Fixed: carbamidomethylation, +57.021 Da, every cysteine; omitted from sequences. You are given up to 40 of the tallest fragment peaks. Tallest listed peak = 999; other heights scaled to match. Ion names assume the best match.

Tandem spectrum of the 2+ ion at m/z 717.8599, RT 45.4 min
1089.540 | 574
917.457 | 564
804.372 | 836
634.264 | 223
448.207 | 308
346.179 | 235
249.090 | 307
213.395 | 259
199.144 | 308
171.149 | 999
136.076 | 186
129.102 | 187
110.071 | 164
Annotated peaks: 448.207 is y4; 634.264 is y6; 804.372 is y8; 917.457 is y9; 1089.540 is y11; 199.144 is b2; 346.179 is b3; 129.102 is y1-H2O; 171.149 is a2; 249.090 is internal M(ox)T
Putative peptide: VVM(ox)TALGLADGDEK
How sure: 0.90
Could also be: none
Elemental formula: C60H103N15O23S | Theoretical neutral mass: 1433.7072 Da | Precursor mass error: -1.4 ppm | Bond coverage: 6 of 13 | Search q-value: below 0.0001 | Neutral mass: 1433.705 Da | Order taken from the database: T4-A5, G7-L8, A9-D10, G11-K14

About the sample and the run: The sample was taken from Microbacterium sp. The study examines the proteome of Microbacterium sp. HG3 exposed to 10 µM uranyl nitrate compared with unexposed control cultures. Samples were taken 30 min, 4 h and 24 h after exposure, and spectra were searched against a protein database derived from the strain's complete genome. Proteins were separated by SDS-PAGE, gel bands were excised and digested with trypsin, and peptides were analysed by nanoLC-MS/MS with a 180-min gradient on a Q Exactive HF. Enzymatic digestion was performed using trypsin. What were the spectra measured on? Q Exactive HF.